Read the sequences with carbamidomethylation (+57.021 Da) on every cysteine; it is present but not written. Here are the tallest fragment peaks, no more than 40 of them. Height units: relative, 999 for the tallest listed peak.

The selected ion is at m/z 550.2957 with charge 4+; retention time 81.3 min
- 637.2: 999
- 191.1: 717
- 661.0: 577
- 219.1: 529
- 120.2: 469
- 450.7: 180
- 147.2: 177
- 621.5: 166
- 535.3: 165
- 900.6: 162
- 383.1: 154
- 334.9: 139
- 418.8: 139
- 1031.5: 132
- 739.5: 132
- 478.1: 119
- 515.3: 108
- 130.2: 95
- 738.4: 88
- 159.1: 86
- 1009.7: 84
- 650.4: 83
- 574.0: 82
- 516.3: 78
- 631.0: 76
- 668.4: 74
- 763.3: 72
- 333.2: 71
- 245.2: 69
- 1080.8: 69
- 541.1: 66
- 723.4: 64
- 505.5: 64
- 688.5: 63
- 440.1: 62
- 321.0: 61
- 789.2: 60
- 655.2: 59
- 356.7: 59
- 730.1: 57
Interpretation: AFAPGRLPFPLMHIDTTWK 0.99
Mods: none; Precursor mass error: +1.4 ppm; Bonds covered: 10 of 18; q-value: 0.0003; Protein match: Sulfate adenylyltransferase subunit 2 (cysD, A9W4X2); Organism: Methylorubrum extorquens
Labelled peaks:
m/z 120.2: immonium F
m/z 130.2: y1-NH3
m/z 147.2: y1
m/z 159.1: immonium W
m/z 191.1: a2
m/z 219.1: b2
m/z 333.2: y2
m/z 450.7: y7²⁺
m/z 535.3: y4
m/z 621.5: y10²⁺
m/z 637.2: y16³⁺
m/z 650.4: y5
m/z 661.0: y17³⁺
m/z 763.3: y6
m/z 900.6: y7
m/z 1031.5: y8

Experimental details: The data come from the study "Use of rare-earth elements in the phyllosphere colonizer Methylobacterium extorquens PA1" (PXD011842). Sample from Methylorubrum extorquens PA1. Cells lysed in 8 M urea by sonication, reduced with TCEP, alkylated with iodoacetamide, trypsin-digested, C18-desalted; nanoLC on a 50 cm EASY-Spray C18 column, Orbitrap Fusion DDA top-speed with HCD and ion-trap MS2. Sample details: strain: PA1; material: bacterial cells. Protein digestion was performed with trypsin. Fragmentation: HCD; instrument: Orbitrap Fusion. Low-resolution MS/MS; allow 0.5 m/z on fragment masses.